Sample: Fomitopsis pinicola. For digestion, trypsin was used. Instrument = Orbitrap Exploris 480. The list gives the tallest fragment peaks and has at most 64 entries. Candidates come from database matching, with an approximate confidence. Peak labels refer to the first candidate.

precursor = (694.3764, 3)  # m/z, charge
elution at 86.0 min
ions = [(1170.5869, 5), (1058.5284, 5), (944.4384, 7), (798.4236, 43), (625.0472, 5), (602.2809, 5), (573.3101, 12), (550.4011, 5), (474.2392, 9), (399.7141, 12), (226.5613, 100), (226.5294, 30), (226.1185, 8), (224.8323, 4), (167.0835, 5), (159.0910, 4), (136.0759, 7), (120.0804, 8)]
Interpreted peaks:
mz,ion
474.2392,y5
573.3101,y6
798.4236,y8
399.7141,y8^2
944.4384,b9
226.1185,b2-H2O
120.0804,immonium F
Candidate: DKNAPFGVDLLIPQVGGNAR
Confidence: uncertain
Measured neutral mass: 2080.107 Da